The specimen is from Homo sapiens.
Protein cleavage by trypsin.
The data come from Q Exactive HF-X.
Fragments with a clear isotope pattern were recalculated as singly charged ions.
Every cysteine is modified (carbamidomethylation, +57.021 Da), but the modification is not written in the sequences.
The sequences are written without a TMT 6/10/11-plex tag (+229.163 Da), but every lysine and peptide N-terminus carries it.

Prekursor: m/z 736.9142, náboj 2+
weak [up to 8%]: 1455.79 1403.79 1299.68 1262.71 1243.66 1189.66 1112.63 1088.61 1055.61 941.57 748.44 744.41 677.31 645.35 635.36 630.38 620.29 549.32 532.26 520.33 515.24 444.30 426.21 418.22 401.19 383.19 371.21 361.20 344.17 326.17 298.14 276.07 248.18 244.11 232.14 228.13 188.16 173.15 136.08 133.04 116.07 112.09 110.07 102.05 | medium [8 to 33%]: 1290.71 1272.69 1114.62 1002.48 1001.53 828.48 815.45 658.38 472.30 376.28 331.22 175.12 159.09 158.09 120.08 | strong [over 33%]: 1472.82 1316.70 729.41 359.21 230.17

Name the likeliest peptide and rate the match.
ELWAVLNGWR 99%

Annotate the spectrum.
imm(E) at 102.05, imm(R-17) at 112.09, y1-17 at 158.09, imm(W) at 159.09, y1 at 175.12, internal LN at 228.13, whole tag at 230.17, internal GW at 244.11, a1 at 331.22, y2-17 at 344.17, b1 at 359.21, y2 at 361.20, internal LWA at 371.21, y3-17 at 401.19, y3 at 418.22, a2 at 444.30, b2 at 472.30, y4-17 at 515.24, y4 at 532.26, a3 at 630.38, y5 at 645.35, b3 at 658.38, b4 at 729.41, y6 at 744.41, y7 at 815.45, b5 at 828.48, b6 at 941.57, y8 at 1001.53, b7 at 1055.61, b8 at 1112.63, y9 at 1114.62, p at 1472.82

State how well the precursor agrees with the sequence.
Error 0.0 ppm vs. calculated m/z 736.9142.

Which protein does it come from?
Sorcin (SRI, P30626), residues 97 to 106.